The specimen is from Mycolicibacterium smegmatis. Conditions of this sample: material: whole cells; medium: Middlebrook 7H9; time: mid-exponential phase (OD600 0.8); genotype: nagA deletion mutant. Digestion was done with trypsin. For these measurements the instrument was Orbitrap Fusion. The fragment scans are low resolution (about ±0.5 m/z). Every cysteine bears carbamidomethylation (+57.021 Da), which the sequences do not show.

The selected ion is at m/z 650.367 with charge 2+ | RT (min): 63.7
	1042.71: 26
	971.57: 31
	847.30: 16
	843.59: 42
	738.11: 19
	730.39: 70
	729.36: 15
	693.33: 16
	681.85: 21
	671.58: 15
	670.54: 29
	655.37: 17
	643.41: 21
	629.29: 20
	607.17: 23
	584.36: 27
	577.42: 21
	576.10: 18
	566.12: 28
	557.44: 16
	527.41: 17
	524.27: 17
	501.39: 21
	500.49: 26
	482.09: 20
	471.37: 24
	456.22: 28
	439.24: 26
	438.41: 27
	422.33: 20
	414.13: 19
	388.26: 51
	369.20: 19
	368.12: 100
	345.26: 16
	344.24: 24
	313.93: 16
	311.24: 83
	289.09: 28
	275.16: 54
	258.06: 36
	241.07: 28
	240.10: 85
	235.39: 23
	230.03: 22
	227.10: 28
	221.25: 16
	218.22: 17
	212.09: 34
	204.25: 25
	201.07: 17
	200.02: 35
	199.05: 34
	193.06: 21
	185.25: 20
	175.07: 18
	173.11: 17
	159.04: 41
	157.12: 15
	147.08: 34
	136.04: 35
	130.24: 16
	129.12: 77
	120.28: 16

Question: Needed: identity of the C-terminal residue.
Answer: It is lysine (K).

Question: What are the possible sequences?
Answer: EQAGALSAALLAGK, probability 99%

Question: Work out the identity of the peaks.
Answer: {"y1": 147.08, "y2": 204.25, "y3": 275.16, "y4": 388.26, "y7": 643.41, "y8": 730.39, "y9": 843.59, "y9++": 422.33, "y11": 971.57, "y12": 1042.71, "b2": 258.06, "y1-H2O": 129.12, "b2-H2O": 240.10, "b4-H2O": 368.12, "a2": 230.03, "a7": 629.29}

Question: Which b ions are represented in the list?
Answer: b2.